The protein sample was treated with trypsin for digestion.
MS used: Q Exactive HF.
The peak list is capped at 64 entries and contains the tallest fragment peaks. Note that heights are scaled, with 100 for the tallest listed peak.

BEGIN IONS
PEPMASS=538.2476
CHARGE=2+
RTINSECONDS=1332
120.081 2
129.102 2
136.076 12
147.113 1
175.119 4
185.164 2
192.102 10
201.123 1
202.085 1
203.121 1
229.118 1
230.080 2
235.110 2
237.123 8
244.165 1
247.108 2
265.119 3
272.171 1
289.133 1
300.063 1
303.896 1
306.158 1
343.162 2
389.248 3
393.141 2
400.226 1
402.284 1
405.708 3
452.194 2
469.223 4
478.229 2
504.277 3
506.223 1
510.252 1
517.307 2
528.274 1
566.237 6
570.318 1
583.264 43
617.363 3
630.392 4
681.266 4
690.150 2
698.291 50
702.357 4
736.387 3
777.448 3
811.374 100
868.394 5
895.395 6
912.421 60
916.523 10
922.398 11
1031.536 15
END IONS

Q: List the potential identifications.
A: YTLDNYMR
How sure: 0.99

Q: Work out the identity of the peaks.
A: 175.12 = y1, 306.16 = y2, 469.22 = y3, 583.26 = y4, 698.29 = y5, 811.37 = y6, 912.42 = y7, 265.12 = b2, 289.13 = y2-NH3, 452.19 = y3-NH3, 566.24 = y4-NH3, 681.27 = y5-NH3, 895.40 = y7-NH3, 247.11 = b2-H2O, 237.12 = a2, 201.12 = internal LD-CO, 229.12 = internal LD, 343.16 = internal LDN, 393.14 = internal DNY, 506.22 = internal LDNY, 136.08 = imm(Y)